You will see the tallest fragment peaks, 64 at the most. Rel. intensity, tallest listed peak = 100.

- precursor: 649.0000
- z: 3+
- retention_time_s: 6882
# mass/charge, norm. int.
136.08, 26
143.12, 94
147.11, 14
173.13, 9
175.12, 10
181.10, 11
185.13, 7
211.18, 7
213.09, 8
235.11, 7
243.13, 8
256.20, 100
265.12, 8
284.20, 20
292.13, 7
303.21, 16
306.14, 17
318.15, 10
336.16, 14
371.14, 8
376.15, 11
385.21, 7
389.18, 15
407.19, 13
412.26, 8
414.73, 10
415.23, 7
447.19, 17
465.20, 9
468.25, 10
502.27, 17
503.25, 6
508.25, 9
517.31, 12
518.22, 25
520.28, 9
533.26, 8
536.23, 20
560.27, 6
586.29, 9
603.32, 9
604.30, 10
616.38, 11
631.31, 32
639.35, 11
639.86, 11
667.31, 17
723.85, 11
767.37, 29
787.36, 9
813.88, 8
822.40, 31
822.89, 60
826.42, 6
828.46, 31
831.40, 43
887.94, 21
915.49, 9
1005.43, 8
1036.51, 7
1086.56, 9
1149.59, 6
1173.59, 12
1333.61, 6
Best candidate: [Carbamidomethyl]-LLQSLC[Carbamidomethyl]SGNSPDVVDRK
Confidence: 0.80
Alternative assignments: other [0.20]
Fragment ions:
y1: 147.11
y2: 303.21
y4: 517.31
y5: 616.38
y7: 828.46
y7²⁺: 414.73
y8: 915.49
y10: 1086.56
y11: 1173.59
y12: 1333.61
y12²⁺: 667.31
y13²⁺: 723.85
y14²⁺: 767.37
y15²⁺: 831.40
y16²⁺: 887.94
b2: 284.20
b3: 412.26
y15-H2O²⁺: 822.40
y15-NH3²⁺: 822.89
a1: 143.12
a2: 256.20
int(PD): 213.09

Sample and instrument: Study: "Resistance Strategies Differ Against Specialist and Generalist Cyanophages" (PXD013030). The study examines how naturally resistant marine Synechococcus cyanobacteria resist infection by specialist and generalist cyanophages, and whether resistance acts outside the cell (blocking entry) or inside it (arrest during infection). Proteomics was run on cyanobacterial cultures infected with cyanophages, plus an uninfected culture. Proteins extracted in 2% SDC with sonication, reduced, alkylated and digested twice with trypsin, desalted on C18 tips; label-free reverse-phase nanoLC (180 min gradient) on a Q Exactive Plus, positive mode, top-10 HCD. Sample conditions: organism: Synechococcus; treatment: cyanophage infection. Peptides were generated by digestion with trypsin. Frag. method: HCD.